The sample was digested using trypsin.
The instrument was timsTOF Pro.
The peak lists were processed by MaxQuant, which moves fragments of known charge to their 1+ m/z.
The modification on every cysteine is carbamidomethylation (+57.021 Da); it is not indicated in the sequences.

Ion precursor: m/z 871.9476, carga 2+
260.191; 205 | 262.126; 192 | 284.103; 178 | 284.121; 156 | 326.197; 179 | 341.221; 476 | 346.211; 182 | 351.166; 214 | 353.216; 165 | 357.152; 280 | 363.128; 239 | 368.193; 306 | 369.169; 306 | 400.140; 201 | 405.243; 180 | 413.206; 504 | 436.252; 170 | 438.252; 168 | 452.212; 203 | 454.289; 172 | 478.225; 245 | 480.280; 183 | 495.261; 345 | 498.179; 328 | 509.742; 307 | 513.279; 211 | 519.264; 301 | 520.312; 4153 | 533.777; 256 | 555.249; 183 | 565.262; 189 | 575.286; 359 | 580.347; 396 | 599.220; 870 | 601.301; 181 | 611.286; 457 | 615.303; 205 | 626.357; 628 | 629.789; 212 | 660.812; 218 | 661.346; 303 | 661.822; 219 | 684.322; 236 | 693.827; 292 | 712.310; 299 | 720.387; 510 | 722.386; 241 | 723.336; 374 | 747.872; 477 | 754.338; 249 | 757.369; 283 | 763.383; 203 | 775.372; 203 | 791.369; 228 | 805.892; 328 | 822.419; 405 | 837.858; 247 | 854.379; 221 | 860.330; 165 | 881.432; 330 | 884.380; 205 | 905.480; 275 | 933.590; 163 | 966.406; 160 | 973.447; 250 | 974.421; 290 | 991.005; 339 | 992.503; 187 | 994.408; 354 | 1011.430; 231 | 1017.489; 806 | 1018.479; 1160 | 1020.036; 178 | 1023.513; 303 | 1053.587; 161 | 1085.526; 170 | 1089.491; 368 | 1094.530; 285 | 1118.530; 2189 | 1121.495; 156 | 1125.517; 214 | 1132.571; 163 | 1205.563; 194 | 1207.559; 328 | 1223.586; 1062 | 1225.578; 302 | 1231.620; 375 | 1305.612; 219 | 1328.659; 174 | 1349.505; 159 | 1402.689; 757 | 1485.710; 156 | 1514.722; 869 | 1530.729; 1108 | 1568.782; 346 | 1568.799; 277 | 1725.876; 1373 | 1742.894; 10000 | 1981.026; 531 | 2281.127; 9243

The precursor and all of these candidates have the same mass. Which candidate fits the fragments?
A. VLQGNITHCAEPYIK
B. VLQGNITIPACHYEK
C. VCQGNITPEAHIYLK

Option: A; peptide: VLQGNITHCAEPYIK. In terms of matched b and y ions, the counts are 13 for A, 7 for B and 3 for C.

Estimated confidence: confident
Fragment assignments: {"p": 1742.894, "y4": 520.312, "y9": 1118.530, "y13": 1530.729, "b11": 1223.586, "y8": 1017.489, "y12": 1402.689, "y6": 720.387, "b3": 341.221, "y14^2": 822.419, "y10": 1231.620, "b5-17": 495.261, "int HCAE": 498.179, "b9": 1023.513, "b10": 1094.530, "y13-17^2": 757.369, "b12^2": 660.812, "b11-18": 1205.563}